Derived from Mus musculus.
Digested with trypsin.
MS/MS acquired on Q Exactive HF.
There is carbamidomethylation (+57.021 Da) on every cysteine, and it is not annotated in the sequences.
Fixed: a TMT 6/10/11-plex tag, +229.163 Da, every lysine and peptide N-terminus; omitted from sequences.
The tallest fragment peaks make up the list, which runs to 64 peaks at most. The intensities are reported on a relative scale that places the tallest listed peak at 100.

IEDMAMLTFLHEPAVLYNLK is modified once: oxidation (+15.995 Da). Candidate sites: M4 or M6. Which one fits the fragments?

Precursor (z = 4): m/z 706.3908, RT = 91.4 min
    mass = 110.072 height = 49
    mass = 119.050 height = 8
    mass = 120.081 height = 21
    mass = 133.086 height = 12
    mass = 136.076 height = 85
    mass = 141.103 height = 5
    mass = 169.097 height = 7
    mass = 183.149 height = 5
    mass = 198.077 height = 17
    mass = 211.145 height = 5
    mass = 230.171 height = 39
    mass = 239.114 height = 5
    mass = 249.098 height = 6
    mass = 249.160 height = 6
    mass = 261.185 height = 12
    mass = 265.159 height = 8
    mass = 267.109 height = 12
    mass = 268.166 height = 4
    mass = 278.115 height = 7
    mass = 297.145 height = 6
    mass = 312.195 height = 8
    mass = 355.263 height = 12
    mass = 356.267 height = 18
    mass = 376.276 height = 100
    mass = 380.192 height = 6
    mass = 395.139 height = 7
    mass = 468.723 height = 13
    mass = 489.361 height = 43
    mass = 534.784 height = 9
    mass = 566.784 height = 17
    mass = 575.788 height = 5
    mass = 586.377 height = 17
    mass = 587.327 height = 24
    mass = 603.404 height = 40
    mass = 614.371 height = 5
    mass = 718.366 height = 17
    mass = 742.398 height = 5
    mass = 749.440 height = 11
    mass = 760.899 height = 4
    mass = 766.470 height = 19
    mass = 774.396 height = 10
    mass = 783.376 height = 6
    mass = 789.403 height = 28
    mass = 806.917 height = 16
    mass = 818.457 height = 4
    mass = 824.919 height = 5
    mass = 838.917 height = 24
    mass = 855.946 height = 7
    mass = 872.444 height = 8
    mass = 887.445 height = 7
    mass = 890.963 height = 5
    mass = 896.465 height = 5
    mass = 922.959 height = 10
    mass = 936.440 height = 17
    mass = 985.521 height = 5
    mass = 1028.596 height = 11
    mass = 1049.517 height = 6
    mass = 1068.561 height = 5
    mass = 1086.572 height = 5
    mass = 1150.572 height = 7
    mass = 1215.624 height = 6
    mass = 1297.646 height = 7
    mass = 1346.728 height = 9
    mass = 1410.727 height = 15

The site that agrees with b4 at 718.366 and b5 at 789.403 is M6 and not M4. Site: M6. Peptide: IEDMAM[Oxidation]LTFLHEPAVLYNLK.

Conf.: almost certain, 99%
Fragment ions:
y1: 376.276
y2: 489.361
y3: 603.404
y4: 766.470
b3: 587.327
b4: 718.366
b5: 789.403
b6: 936.440
b7: 1049.517
b8: 1150.572
b9: 1297.646
b10: 1410.727
b11++: 774.396
b12++: 838.917
b13++: 887.445
b14++: 922.959
y3-NH3: 586.377
y4-NH3: 749.440
b6-CH4SO: 872.444
b7-CH4SO: 985.521
b8-CH4SO: 1086.572
b10-CH4SO: 1346.728
b19-NH3++: 1215.624
int. PA-CO: 141.103
int. PA: 169.097
int. HE-CO: 239.114
int. HE-H2O: 249.098
int. HE: 267.109
int. PAV: 268.166
int. YN: 278.115
int. LHE: 380.192
immonium H: 110.072
immonium F: 120.081
immonium Y: 136.076
cleaved tag: 230.171